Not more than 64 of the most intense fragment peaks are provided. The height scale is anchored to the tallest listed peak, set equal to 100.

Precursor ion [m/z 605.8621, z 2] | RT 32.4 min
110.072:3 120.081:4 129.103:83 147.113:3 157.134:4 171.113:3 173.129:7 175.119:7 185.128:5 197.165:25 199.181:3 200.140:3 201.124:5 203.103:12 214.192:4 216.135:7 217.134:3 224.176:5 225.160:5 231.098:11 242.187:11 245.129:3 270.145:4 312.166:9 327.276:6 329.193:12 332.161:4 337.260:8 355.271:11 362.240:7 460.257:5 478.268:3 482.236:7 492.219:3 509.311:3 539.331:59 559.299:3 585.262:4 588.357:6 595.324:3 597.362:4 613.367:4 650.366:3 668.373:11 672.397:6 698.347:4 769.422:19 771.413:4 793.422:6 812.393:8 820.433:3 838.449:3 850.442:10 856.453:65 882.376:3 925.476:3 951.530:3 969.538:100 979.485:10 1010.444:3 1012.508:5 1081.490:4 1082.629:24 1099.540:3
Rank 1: KIISTEPLPGR
Confidence in the match: 0.99
Modified residues: none | Bond coverage: 8 of 10 | Taxon: Homo sapiens | Observed mass: 1209.710 Da
Fragment assignments: 175.12 (y1+), 329.19 (y3+), 539.33 (y5+), 668.37 (y6+), 769.42 (y7+), 856.45 (y8+), 969.54 (y9+), 1082.63 (y10+), 242.19 (b2+), 355.27 (b3+), 672.40 (b6+), 312.17 (y3-NH3+), 650.37 (y6-H2O+), 838.45 (y8-H2O+), 951.53 (y9-H2O+), 224.18 (b2-H2O+), 225.16 (b2-NH3+), 337.26 (b3-H2O+), 214.19 (a2+), 327.28 (a3+), 173.13 (IS-CO internal), 201.12 (IS internal), 203.10 (TE-CO internal), 231.10 (TE internal)

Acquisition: The sample was sourced from Homo sapiens. The fragments were produced by HCD.